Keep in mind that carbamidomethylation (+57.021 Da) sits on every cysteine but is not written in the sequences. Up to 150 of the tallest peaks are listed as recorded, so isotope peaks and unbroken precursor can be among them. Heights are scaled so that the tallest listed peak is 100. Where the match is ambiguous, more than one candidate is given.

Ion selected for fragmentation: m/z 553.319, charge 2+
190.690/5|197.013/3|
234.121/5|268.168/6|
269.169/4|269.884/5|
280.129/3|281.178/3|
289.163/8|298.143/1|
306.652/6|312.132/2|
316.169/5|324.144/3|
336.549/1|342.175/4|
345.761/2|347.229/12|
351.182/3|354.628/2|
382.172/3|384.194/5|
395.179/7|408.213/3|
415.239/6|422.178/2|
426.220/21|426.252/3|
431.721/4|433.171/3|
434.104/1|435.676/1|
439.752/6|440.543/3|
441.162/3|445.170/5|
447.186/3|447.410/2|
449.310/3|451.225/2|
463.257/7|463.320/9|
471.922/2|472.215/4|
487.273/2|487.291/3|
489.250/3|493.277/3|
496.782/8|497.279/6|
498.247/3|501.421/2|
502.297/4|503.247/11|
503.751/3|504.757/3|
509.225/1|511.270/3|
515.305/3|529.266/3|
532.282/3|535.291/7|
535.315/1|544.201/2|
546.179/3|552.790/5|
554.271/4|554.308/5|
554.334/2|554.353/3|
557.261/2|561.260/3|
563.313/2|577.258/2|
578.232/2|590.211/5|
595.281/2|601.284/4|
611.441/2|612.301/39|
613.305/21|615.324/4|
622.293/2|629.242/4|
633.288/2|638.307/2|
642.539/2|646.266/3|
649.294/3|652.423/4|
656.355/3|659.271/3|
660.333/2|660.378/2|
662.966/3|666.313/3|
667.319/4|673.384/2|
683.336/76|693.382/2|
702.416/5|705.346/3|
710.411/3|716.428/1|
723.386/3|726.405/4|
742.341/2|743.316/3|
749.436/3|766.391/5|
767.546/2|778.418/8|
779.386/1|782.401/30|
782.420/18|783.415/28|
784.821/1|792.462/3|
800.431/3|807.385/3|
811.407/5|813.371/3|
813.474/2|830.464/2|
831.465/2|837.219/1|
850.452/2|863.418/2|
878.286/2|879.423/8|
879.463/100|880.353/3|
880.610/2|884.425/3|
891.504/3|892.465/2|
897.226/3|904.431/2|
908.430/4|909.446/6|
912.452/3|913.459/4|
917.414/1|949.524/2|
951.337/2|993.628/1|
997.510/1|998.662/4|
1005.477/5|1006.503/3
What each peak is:
289.163 y2 +NR
426.220 y3 +H
612.301 y4 +W
306.652 y4^2
683.336 y5 +A
342.175 y5^2
782.401 y6 +V
879.463 y7 +P
496.782 y8^2 +L
408.213 y3-18
595.281 y4-17
298.143 y4-17^2
666.313 y5-17
431.721 y7-17^2
268.168 internal-PVA
324.144 internal-WH
509.225 internal-AWHN
705.346 internal-PVAWHN
497.279 y8^2+i
613.305 y4+i
Putative IDs:
1) ILPVAWHNR (almost certain, 99%)
Calculated monoisotopic mass: 1104.6192 Da
Share of listed intensity explained: 43%
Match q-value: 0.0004
Species: Homo sapiens
Precursor neutral mass: 1104.623 Da
Order taken from the database: N8-R9

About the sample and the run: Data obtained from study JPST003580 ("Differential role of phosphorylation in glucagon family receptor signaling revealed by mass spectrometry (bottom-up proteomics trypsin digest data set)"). The specimen is from Homo sapiens. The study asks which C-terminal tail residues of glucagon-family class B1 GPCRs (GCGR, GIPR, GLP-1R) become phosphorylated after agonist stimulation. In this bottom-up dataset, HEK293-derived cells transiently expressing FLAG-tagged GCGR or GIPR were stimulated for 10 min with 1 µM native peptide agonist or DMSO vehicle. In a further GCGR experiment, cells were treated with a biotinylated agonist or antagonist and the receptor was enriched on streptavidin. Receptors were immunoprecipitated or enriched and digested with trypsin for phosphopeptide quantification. Sample details: strain: FreeStyle 293-F; material: cells; treatment: vehicle (DMSO); time: 10 min. Protein digestion was performed with trypsin.